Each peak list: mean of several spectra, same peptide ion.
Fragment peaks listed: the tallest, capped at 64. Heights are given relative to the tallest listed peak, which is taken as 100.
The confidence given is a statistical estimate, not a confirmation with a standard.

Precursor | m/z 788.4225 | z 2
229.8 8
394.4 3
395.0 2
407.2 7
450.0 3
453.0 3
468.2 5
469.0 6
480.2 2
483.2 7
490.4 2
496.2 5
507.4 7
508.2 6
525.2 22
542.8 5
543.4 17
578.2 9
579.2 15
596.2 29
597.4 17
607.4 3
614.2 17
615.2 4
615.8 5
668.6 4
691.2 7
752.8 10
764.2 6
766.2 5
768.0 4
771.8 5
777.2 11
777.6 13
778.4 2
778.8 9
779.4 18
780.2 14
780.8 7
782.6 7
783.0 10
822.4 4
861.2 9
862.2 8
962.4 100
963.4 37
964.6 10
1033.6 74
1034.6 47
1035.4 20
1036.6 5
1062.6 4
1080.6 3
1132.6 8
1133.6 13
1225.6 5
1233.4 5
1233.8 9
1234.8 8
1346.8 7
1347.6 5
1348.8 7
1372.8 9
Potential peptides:
1) TQLTVAPAGIQYEGK - 99%
Calculated monoisotopic mass: 1574.8304 Da
Intensity explained: 55%
Fragment ions:
229.8 8 "?"
394.4 3 "?"
395.0 2 "?"
407.2 7 "?"
450.0 3 "?"
453.0 3 "?"
468.2 5 "?"
469.0 6 "?"
480.2 2 "?"
483.2 7 "?"
490.4 2 "?"
496.2 5 "y4"
507.4 7 "?"
508.2 6 "?"
525.2 22 "b5-18"
542.8 5 "?"
543.4 17 "b5"
578.2 9 "?"
579.2 15 "?"
596.2 29 "?"
597.4 17 "?"
607.4 3 "y5-17"
614.2 17 "b6"
615.2 4 "b6 iso1"
615.8 5 "?"
668.6 4 "?"
691.2 7 "?"
752.8 10 "?"
764.2 6 "?"
766.2 5 "?"
768.0 4 "?"
771.8 5 "?"
777.2 11 "?"
777.6 13 "?"
778.4 2 "?"
778.8 9 "?"
779.4 18 "precursor-18^2+"
780.2 14 "?"
780.8 7 "?"
782.6 7 "b8"
783.0 10 "?"
822.4 4 "b9-17"
861.2 9 "?"
862.2 8 "?"
962.4 100 "y9"
963.4 37 "y9 iso1"
964.6 10 "?"
1033.6 74 "y10"
1034.6 47 "y10 iso1"
1035.4 20 "?"
1036.6 5 "?"
1062.6 4 "b11-18"
1080.6 3 "b11"
1132.6 8 "y11"
1133.6 13 "?"
1225.6 5 "b12-18"
1233.4 5 "?"
1233.8 9 "y12"
1234.8 8 "y12 iso1"
1346.8 7 "y13"
1347.6 5 "?"
1348.8 7 "?"
1372.8 9 "b13"

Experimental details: The sample was prepared from Danio rerio. Tandem mass spectra were obtained by CID. Fragment m/z values are accurate only to about 0.5.